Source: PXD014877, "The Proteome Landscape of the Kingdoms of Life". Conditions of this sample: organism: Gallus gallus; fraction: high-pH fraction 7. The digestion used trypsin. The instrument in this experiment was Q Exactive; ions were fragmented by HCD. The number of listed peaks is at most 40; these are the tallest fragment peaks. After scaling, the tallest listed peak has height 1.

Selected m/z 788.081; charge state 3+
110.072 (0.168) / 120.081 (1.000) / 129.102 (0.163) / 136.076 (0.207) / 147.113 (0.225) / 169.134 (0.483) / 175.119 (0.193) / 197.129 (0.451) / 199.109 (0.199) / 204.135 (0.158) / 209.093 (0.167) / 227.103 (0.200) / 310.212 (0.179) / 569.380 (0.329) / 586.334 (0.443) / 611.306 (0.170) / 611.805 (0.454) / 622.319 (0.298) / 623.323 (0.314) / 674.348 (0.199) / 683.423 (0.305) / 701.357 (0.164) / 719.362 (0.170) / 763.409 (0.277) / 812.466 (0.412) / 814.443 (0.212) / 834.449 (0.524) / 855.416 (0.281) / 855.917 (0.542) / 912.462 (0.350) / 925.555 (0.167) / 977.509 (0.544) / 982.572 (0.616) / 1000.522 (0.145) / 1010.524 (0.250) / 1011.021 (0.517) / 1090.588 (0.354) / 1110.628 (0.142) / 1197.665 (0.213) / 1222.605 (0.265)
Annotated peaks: 175.12 y1; 569.38 y5; 683.42 y6; 812.47 y7; 925.56 y8; 982.57 y9; 1110.63 y10; 1197.67 y11; 763.41 b7; 834.45 b8; 719.36 b14++; 1000.52 b10-H2O; 120.08 imm(F)
Interpretation: LRPSPPDAPSFSQGLENPALLR
Match confidence: high
Alternative assignments: none
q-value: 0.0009
Precursor neutral mass: 2361.221 Da
Residues the ladder does not order: L1-D7, P9-F11, P18-L21